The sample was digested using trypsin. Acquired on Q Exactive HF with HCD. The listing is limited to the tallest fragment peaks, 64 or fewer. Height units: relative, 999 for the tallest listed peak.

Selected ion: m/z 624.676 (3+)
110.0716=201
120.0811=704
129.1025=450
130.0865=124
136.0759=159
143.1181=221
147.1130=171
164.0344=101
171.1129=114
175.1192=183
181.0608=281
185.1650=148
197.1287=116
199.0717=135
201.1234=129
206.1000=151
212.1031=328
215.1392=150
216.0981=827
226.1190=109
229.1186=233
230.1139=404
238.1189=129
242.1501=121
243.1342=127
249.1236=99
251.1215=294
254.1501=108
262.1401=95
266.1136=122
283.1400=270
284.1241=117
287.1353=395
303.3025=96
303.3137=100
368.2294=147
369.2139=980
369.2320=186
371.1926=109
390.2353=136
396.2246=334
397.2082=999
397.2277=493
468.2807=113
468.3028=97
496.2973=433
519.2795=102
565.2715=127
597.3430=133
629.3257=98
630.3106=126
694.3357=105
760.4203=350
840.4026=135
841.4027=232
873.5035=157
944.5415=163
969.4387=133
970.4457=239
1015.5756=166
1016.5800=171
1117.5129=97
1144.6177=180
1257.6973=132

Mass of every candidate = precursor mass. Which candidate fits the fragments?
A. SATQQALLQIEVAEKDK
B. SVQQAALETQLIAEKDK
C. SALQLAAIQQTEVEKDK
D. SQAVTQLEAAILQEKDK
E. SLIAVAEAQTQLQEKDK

D, that is, SQAVTQLEAAILQEKDK. Match counts for b and y ions: 4 for A, 5 for B, 4 for C, 12 for D and 6 for E.

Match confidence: secure
Peak identities: 129.10: y1-H2O, 130.09: y1-NH3, 147.11: y1, 199.07: b2-NH3, 216.10: b2, 262.14: y2, 287.14: b3, 371.19: int(QLE), 390.24: y3, 519.28: y4, 629.33: y5-H2O, 630.31: y5-NH3, 760.42: y6, 840.40: b8-NH3, 873.50: y7, 944.54: y8, 1015.58: y9, 1016.58: y9 13C, 1144.62: y10, 1257.70: y11